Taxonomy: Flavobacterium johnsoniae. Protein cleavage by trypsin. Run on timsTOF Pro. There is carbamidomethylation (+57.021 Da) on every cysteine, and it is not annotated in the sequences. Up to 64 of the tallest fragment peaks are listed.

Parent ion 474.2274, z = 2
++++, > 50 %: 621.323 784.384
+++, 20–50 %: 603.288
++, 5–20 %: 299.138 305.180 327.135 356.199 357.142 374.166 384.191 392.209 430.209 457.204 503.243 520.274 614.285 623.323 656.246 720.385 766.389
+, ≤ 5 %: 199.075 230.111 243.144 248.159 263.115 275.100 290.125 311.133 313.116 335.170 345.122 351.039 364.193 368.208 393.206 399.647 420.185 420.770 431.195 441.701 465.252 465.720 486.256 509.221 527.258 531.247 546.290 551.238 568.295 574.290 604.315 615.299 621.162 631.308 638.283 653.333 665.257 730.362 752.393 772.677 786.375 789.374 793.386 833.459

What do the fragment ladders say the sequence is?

The precursor ion at m/z 474.2274 carries charge 2+, so its neutral mass is 946.440 Da.

y-ion series, C-terminus onward, starting at 19.018 (water plus a proton):
y2 248.159: +229.141 = maybe K + T; order not shown
y3 305.180: +57.021 = G
y4 392.209: +87.029 = S
y5 520.274: +128.065 = Q
y6 621.323: +101.049 = T
y7 784.384: +163.061 = Y
Gap between the last y ion and the whole peptide (MH+): 163.06 = Y

The steps fix YYTQSG[229.141], where a mass stands for residues that they leave open.

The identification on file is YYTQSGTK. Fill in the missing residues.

229.141 = TK (calculated 229.143)
Peptide mass: 946.440 Da (calculated).

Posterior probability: 99%
Labelled peaks: 248.159 is y2, 299.138 is a2, 305.180 is y3, 327.135 is b2, 374.166 is int TQSG, 392.209 is y4, 465.720 is p-NH3++, 503.243 is y5-NH3, 520.274 is y5, 621.323 is y6, 784.384 is y7